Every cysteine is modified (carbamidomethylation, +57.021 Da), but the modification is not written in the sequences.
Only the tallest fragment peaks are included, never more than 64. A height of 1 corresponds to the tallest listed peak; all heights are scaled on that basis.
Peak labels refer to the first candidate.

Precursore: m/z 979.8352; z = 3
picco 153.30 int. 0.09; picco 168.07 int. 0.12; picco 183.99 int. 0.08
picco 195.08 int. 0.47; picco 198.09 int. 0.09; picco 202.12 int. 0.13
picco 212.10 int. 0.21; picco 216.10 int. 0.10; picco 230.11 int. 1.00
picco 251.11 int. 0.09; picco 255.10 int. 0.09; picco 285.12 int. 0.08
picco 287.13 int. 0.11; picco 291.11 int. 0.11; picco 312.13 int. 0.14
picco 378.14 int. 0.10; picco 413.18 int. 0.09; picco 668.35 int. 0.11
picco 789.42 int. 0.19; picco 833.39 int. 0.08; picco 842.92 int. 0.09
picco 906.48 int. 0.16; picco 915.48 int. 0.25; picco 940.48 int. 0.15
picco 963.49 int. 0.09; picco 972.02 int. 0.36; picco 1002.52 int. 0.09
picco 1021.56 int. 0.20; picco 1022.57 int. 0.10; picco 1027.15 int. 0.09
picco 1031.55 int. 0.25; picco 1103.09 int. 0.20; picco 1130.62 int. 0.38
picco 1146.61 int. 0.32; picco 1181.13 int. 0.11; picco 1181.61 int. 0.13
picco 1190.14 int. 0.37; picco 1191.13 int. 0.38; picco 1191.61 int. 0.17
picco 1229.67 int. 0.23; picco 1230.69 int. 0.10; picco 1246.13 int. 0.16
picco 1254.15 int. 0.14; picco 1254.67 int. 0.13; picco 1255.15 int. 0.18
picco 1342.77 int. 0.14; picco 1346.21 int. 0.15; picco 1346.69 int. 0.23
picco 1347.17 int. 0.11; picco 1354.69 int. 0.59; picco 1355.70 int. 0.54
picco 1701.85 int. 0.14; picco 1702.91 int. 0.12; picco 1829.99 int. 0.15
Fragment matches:
198.09: internal SQ-18
202.12: a2
212.10: b2-18
216.10: internal SQ
230.11: b2
287.13: b3
413.18: b5-18
789.42: y6
906.48: y15-18(2+)
915.48: y15(2+)
972.02: y16(2+)
1021.56: y17(2+)
1031.55: y8
1103.09: y18(2+)
1130.62: y9
1146.61: y19(2+)
1181.13: y20-18(2+)
1181.61: y20-17(2+)
1190.14: y20(2+)
1229.67: y10
1254.15: y21(2+)
1342.77: y11
1354.69: y24(2+)
1829.99: y15
Candidates:
1. TQGGSQSSYVLQTEELVVNKQQRETK (confidence 0.99)
Modifications: none; Formula: C123H205N37O46; Bonds covered: 14 of 25; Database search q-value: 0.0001; Species: Homo sapiens; Measured neutral mass: 2936.484 Da; Order not shown by the fragments: T1-Q2, G4-S5, Q12-E15, N19-K20, Q21-K26

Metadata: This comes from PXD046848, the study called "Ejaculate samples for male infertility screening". This sample is of Homo sapiens origin. The study compares the proteome of whole ejaculate with the proteomes of seminal plasma and spermatozoa separated from the same ejaculate. The aim is to judge whether ejaculate can serve as a simple specimen for protein markers of male fertility. Semen came from three healthy normozoospermic fertile donors; each fraction was measured by label-free shotgun proteomics with technical replicate injections. Sample details: material: seminal plasma; clinical group: healthy normozoospermic fertile. Proteins were cut into peptides with trypsin. Instrument for these spectra: Q Exactive HF.